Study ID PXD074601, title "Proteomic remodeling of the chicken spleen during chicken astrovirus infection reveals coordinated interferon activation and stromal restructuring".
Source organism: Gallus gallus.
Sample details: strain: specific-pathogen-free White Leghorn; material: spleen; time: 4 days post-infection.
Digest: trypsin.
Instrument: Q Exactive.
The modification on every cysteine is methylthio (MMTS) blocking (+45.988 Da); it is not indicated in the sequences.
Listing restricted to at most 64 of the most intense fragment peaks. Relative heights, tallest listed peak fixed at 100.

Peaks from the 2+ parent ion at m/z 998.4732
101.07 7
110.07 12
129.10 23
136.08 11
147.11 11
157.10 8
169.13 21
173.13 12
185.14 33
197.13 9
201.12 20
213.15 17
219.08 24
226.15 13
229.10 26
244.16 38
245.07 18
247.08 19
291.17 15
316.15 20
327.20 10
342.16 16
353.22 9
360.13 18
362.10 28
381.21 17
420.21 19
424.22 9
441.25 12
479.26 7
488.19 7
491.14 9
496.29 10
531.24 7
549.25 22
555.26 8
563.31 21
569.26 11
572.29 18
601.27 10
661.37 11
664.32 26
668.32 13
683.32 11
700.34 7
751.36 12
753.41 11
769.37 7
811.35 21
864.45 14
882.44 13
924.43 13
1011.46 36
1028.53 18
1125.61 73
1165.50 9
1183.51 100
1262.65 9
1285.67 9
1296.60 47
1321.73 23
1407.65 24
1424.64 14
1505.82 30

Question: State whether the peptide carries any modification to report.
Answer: Affirmative: deamidation on N9.

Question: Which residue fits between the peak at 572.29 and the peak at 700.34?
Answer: Between the peaks lies a gap of 128.05, matching glutamine (Q), for which the residue mass is 128.06.

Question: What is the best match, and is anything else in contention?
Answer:
1. VLNNMQIGN(+0.98)SLFDEEGSK	98%

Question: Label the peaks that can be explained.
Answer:
y1	147.11
y3	291.17
y4	420.21
y5	549.25
y7	811.35
y8	924.43
y9	1011.46
y11	1183.51
y12	1296.60
y13	1424.64
b3	327.20
b4	441.25
b5	572.29
b6	700.34
y5-H2O	531.24
y11-H2O	1165.50
b4-NH3	424.22
b5-NH3	555.26
b6-NH3	683.32
int NNM	360.13
int NNMQ	488.19
Imm-Q	101.07